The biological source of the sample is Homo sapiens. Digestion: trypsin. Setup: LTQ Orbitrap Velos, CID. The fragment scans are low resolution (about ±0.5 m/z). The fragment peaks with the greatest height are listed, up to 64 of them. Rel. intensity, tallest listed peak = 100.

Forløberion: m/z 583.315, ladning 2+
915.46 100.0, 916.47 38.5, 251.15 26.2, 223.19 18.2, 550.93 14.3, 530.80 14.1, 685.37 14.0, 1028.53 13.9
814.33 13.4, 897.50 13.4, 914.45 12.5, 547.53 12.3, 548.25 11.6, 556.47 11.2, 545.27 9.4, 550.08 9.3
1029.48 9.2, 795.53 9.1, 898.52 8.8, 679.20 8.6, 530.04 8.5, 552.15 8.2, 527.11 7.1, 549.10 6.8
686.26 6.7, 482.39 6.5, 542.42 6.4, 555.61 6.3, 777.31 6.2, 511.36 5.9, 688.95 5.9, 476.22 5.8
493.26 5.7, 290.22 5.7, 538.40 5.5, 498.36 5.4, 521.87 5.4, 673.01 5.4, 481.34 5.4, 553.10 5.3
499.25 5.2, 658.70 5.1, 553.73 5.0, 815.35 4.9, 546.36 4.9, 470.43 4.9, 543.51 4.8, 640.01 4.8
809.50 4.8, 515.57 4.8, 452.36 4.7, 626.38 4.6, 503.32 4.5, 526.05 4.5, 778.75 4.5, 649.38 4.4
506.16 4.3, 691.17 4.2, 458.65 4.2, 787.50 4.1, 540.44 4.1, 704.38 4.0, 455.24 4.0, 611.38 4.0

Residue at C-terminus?
Arginine (R).

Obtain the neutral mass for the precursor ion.
1164.615 Da, obtained as 2 × (m/z − 1.00728).

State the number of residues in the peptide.
The peptide has 10 residues.

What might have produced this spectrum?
{"HITESVNSIR[Label:13C(6)15N(4)]": "99%"}

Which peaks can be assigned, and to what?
[(223.19, "a2"), (251.15, "b2"), (499.25, "y4"), (649.38, "b6-H2O"), (685.37, "y6"), (686.26, "y6 isotope"), (814.33, "y7"), (815.35, "y7 isotope"), (897.50, "y8-H2O"), (898.52, "y8-H2O isotope"), (915.46, "y8"), (916.47, "y8 isotope"), (1028.53, "y9"), (1029.48, "y9 isotope")]